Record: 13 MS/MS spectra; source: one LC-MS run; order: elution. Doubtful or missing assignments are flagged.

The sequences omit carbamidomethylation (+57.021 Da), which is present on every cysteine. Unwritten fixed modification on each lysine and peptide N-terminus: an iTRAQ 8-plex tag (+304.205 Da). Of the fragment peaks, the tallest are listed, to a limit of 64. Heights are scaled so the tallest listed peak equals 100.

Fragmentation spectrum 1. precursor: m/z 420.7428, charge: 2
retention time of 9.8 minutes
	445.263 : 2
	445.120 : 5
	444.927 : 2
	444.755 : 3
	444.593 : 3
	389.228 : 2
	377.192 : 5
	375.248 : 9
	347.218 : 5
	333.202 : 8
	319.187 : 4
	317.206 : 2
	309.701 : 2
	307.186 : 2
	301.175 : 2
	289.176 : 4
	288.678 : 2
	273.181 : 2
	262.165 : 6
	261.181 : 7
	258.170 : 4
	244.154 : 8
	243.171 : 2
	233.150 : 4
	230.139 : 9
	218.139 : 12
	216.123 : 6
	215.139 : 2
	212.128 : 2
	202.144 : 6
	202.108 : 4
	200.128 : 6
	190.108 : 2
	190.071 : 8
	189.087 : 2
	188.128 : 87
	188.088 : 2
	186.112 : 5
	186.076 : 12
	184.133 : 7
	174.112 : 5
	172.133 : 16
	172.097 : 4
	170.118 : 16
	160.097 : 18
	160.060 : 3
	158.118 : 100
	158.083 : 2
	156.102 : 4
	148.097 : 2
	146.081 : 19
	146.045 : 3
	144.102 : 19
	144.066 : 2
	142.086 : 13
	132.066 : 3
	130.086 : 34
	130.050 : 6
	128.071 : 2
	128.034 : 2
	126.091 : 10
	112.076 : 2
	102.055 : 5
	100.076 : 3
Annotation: no assignments
Plausible peptides: unknown

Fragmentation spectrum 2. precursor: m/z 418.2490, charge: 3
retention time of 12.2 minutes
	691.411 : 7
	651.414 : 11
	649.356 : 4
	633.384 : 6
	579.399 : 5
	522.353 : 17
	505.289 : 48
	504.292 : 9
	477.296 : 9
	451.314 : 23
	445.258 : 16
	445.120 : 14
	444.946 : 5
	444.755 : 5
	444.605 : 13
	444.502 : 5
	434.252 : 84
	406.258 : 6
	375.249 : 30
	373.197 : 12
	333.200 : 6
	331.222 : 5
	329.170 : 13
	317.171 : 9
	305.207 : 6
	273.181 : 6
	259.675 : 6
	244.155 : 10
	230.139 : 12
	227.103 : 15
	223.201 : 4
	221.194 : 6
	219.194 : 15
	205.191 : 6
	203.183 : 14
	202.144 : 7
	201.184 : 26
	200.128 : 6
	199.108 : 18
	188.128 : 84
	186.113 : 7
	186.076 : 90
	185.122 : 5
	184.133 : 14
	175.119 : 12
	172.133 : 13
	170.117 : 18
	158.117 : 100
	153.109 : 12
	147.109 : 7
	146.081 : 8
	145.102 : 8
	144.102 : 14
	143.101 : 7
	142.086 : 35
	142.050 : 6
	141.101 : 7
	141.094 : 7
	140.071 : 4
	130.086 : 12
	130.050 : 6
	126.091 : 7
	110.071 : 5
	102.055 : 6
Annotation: no assignments
Plausible peptides: no peptide assigned

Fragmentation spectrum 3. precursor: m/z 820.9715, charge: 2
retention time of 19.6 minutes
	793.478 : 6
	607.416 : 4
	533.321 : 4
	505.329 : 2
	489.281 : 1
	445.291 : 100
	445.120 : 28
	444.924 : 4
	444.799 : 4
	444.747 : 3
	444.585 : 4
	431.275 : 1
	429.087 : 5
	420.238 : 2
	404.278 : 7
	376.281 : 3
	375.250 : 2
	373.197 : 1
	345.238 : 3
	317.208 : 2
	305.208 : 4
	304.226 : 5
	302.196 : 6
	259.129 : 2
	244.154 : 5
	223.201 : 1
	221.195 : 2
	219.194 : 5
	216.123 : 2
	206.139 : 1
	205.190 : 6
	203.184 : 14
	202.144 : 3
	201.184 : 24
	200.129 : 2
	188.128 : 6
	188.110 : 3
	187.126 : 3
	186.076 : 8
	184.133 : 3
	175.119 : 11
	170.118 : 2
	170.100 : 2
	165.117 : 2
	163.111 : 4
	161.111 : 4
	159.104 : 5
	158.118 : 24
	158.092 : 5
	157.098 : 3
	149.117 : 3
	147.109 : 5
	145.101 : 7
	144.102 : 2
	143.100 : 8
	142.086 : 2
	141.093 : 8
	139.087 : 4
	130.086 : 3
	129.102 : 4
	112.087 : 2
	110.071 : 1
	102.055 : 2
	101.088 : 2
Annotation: no assignments
Plausible peptides: no peptide assigned

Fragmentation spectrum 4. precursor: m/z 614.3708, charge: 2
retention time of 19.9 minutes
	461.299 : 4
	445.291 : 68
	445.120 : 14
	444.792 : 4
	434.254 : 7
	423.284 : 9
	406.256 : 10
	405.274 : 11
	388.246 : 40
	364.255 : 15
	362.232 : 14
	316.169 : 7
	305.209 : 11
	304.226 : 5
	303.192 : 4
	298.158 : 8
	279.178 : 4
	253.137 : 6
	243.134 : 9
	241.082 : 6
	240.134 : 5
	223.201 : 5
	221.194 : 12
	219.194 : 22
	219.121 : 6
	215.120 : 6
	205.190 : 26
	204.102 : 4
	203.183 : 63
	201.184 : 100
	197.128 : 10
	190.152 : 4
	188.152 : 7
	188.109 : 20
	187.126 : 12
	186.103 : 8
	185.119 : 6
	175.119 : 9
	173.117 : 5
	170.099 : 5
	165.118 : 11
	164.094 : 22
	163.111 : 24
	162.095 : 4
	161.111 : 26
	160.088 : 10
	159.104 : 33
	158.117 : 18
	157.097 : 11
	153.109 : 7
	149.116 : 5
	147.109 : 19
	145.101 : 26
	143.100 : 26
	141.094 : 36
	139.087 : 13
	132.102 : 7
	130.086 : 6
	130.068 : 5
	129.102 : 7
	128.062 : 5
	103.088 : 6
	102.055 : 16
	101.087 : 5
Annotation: no assignments
Plausible peptides: unidentified

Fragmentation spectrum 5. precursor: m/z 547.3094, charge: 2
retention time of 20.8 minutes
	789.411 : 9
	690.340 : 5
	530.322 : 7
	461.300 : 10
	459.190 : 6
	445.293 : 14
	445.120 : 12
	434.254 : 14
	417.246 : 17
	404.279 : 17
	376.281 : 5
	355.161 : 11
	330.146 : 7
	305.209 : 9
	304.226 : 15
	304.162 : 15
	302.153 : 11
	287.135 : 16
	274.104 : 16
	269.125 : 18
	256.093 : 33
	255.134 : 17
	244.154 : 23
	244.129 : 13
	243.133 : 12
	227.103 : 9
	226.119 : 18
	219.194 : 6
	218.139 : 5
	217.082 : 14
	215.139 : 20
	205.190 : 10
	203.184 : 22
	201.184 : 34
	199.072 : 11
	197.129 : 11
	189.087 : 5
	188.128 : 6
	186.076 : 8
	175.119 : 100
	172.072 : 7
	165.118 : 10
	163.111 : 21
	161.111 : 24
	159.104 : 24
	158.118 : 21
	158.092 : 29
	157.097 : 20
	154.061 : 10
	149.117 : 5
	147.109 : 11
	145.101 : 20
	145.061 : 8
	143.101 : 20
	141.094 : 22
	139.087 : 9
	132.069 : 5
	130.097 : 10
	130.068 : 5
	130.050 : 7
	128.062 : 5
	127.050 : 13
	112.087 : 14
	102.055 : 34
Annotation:
175.119  y1 +R
304.162  y2 +E
417.246  y3 +I
690.340  y6 +GSE
404.279  b1 +V
461.300  b2 +G
158.092  y1-17
287.135  y2-17
530.322  b3-18
376.281  a1
256.093  int(GSE-18)
274.104  int(GSE)
102.055  immonium E
112.087  immonium R-17
305.209  whole tag
Plausible peptides: {"VGSEIER": "90%"}
PTMs: only the fixed ones; Error: -3.6 ppm; Explained intensity: 34%; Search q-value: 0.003; Source protein: Heterogeneous nuclear ribonucleoprotein M (Hnrnpm, Q62826); Protein positions: 390-396; Order not fixed by the main ion series: S3-E4

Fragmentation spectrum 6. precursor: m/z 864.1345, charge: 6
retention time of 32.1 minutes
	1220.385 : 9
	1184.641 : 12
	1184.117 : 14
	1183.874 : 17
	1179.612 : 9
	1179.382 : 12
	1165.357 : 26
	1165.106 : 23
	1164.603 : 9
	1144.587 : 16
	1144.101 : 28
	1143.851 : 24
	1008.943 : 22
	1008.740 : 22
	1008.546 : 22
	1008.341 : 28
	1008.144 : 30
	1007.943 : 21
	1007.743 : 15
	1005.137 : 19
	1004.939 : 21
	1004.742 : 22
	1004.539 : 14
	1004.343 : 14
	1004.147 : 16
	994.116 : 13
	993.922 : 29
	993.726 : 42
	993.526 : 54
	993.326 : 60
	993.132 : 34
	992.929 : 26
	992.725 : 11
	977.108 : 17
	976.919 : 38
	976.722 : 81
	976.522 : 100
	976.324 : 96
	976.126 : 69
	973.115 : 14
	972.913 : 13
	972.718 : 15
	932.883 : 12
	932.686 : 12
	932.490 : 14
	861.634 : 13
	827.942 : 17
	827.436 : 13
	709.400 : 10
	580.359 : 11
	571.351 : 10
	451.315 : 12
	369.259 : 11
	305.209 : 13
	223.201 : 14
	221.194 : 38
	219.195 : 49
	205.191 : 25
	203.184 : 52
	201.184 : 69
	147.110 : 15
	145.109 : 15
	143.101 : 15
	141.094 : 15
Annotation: no assignments
Plausible peptides: unknown

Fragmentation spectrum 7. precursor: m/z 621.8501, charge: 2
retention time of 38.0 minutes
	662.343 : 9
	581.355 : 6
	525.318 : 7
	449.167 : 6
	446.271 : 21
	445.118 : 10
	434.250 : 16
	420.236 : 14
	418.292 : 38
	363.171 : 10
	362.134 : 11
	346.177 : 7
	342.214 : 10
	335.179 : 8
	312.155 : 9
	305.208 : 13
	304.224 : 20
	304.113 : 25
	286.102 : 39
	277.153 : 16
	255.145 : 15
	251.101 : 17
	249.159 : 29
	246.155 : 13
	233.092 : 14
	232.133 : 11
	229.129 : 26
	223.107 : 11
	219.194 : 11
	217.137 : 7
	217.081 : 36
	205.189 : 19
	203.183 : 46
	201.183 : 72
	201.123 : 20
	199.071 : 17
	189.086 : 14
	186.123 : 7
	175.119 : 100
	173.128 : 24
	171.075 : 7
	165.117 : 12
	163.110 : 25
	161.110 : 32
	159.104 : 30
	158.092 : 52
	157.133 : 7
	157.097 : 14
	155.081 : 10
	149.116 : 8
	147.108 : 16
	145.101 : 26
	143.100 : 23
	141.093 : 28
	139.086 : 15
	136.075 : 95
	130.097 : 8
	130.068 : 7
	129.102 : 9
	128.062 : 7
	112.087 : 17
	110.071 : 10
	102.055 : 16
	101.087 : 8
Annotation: no assignments
Plausible peptides: unidentified

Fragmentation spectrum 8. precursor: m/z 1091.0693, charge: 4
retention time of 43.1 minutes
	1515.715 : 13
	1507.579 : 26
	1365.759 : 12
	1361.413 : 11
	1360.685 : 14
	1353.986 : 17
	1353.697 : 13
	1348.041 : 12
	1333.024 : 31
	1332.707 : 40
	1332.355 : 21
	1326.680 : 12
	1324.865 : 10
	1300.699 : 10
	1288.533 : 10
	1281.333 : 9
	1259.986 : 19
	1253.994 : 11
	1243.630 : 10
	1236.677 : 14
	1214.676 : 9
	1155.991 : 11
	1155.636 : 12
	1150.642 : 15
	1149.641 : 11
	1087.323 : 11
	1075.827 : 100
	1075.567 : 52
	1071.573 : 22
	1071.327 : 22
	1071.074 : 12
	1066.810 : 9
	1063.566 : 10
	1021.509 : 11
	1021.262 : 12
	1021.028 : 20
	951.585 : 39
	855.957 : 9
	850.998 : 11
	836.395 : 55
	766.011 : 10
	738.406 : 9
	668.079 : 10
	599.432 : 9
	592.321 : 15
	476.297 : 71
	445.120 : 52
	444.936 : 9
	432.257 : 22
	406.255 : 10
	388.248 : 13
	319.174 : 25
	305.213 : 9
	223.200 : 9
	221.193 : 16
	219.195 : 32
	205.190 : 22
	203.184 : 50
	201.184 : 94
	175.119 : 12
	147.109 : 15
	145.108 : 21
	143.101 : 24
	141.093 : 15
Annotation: no assignments
Plausible peptides: no peptide assigned

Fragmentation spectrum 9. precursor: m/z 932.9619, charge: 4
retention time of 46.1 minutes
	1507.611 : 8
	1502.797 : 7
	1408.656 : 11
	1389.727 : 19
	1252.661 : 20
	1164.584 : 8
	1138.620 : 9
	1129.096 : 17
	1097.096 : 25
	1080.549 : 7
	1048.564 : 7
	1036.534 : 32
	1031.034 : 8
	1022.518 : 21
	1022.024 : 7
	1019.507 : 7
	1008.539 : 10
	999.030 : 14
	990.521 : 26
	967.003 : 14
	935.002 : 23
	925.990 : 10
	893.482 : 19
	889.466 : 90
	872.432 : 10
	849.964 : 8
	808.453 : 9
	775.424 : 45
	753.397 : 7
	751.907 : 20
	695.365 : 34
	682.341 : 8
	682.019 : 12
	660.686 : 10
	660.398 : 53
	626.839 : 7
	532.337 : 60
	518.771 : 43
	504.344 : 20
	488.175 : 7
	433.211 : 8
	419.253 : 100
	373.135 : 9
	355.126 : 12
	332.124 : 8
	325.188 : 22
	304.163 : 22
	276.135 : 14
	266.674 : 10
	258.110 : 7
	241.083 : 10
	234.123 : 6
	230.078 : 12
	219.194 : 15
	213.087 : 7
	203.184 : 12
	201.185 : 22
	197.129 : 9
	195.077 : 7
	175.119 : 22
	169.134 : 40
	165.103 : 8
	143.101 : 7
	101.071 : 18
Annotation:
175.119  y1 +R
304.163  y2 +E
433.211  y3 +E
1138.620  y6 +CLK
1252.661  y7 +N
626.839  y7^2
1389.727  y8 +H
695.365  y8^2
1502.797  y9 +I
751.907  y9^2
808.453  y10^2 +I
419.253  b1 +N
532.337  b2 +L
660.398  b3 +Q
775.424  b4 +D
889.466  b5 +N
1036.534  b6 +F
1164.584  b7 +Q
1408.656  b9 +ED
872.432  b5-17
1019.507  b6-17
504.344  a2
1008.539  a6
169.134  int(PV-28)
197.129  int(PV)
213.087  int(DP)
230.078  int(DN)
258.110  int(QE)
276.135  int(FQ)
325.188  int(PVQ)
355.126  int(QED-18)
373.135  int(QED)
101.071  immonium Q
Plausible peptides: {"NLQDNFQEDPVQM[+15.9949]SM[+15.9949]IIHNCLKEER": "99%"}
PTMs: oxidation on M13 and oxidation on M15; Error: -0.9 ppm; Explained intensity: 66%; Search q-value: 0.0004; Order not fixed by the main ion series: E8-D9, P10-M15, C20-K22

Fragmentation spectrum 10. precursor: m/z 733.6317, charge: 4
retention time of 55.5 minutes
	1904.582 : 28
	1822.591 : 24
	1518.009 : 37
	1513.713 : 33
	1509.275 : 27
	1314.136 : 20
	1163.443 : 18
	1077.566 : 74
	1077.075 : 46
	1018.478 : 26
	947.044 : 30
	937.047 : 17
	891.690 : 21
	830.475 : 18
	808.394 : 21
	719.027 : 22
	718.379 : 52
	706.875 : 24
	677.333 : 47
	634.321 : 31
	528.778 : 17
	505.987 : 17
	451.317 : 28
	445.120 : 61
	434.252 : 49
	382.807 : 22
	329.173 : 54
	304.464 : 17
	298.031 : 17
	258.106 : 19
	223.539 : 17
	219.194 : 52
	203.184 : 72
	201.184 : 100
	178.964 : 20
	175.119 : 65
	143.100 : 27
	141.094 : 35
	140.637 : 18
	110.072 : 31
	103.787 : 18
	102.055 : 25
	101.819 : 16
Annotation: no assignments
Plausible peptides: unidentified

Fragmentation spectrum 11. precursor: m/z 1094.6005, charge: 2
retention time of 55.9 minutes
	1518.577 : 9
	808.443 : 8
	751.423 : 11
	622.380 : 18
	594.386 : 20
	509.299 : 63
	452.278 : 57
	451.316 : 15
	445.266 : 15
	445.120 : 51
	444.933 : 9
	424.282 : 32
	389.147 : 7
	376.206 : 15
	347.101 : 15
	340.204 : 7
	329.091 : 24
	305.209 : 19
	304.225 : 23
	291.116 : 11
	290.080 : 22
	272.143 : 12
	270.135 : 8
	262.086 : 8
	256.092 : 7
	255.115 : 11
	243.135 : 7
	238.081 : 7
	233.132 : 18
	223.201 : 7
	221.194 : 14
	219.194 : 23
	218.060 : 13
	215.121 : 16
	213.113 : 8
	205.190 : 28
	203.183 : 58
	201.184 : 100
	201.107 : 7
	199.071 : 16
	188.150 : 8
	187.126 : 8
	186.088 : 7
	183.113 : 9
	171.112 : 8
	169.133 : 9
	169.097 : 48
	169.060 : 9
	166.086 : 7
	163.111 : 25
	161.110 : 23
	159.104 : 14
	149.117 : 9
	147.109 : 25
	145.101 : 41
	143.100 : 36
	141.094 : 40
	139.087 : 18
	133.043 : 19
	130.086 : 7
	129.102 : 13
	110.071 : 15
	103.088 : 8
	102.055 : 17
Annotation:
451.316  y1 +K
452.278  b1 +F
509.299  b2 +G
622.380  b3 +L
751.423  b4 +E
808.443  b5 +G
424.282  a1
594.386  a3
102.055  immonium E
133.043  immonium C(cam)
305.209  whole tag
Plausible peptides: {"FGLEGCEVM[+15.9949]IPALK": "90%"}
PTMs: oxidation on M9; Error: -1.3 ppm; Explained intensity: 22%; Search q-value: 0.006; Source protein: 2-oxoglutarate dehydrogenase-like, mitochondrial (Ogdhl, D3ZQD3); Protein positions: 265-278; Order not fixed by the main ion series: C6-L13

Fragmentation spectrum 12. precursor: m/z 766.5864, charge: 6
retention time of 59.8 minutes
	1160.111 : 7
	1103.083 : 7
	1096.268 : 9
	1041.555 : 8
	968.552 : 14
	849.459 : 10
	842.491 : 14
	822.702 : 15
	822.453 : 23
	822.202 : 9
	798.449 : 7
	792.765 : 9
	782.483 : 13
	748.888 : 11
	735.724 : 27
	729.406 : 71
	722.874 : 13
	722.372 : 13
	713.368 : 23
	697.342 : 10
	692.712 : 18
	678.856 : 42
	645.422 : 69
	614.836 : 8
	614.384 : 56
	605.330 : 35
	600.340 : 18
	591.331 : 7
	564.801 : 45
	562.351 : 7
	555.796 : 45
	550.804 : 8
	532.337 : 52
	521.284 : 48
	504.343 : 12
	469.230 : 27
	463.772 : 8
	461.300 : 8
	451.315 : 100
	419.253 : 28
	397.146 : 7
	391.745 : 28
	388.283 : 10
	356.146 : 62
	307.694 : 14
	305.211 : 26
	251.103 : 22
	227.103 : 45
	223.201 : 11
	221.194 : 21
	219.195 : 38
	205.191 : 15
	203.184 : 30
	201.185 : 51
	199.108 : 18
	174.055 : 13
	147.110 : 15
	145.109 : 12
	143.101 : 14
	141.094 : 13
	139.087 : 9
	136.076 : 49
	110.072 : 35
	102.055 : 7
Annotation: no assignments
Plausible peptides: none found

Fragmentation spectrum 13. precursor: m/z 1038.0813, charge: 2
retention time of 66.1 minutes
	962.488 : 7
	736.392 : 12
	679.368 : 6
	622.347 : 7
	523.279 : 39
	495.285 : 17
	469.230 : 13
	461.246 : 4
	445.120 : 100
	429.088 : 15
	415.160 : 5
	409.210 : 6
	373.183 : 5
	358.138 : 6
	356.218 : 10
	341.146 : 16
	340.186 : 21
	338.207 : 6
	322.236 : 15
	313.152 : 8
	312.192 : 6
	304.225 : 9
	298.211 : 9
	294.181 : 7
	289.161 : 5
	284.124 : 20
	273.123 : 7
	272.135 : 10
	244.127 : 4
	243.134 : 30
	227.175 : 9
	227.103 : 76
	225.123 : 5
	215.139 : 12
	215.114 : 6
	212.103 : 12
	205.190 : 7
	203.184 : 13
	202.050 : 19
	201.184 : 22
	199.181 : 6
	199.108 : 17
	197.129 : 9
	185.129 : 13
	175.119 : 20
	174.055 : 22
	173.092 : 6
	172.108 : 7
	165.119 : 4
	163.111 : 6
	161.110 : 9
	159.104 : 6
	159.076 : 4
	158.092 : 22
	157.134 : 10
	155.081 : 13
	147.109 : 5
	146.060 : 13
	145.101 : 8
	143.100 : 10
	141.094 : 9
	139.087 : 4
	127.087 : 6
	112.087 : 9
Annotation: no assignments
Plausible peptides: no peptide assigned

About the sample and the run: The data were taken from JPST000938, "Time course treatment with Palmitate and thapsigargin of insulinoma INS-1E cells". Biological source: Rattus rattus. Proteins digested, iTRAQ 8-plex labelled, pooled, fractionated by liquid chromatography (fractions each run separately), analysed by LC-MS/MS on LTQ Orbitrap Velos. Recorded for this sample: material: INS-1E insulinoma cells; strain: INS-1E. The digesting enzyme was trypsin. The mass spectrometer used was LTQ Orbitrap Velos, with HCD as the fragmentation method.